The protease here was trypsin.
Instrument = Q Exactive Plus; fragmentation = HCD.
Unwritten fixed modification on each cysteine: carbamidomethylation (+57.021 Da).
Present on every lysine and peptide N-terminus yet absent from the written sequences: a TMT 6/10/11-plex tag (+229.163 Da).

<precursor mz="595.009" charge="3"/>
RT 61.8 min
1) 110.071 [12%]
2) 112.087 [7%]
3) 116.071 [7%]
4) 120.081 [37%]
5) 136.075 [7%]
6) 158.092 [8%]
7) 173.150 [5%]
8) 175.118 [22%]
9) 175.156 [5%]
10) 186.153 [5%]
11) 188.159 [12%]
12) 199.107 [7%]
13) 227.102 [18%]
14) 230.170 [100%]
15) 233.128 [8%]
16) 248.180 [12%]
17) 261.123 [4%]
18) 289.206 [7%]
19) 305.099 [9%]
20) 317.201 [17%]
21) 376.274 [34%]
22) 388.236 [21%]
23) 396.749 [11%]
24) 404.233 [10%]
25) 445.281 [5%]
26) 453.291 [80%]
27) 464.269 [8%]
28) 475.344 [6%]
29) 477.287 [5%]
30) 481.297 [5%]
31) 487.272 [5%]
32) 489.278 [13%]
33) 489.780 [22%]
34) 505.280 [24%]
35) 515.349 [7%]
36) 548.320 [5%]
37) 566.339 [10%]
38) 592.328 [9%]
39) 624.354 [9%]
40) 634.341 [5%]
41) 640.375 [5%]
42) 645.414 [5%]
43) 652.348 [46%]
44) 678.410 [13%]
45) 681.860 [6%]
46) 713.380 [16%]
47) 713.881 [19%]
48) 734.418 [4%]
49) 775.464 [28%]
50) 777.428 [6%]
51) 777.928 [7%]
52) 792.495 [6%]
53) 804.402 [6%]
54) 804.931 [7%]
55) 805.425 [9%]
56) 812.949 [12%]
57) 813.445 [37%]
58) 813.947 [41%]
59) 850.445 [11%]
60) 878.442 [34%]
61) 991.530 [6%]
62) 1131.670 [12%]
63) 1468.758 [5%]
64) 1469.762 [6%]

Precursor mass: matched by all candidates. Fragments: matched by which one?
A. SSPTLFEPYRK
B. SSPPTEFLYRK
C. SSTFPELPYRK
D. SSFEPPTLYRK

Option C. Tally of matched b and y ions: 6 for A, 3 for B, 12 for C and 3 for D.

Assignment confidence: 0.99
Fragment annotation:
112.087 imm. R-NH3
120.081 imm. F
136.075 imm. Y
199.107 internal PE-CO
227.102 internal PE
230.170 whole tag
233.128 internal PY-CO
261.123 internal PY
289.206 a1
317.201 b1
376.274 y1
388.236 y4-NH3^2+
396.749 y4^2+
404.233 b2
453.291 y5^2+
477.287 a3
487.272 b3-H2O
505.280 b3
515.349 y2-NH3
566.339 y7^2+
624.354 a4
634.341 b4-H2O
652.348 b4
678.410 y3-NH3
775.464 y4-NH3
792.495 y4
850.445 a6
878.442 b6
991.530 b7
1131.670 y7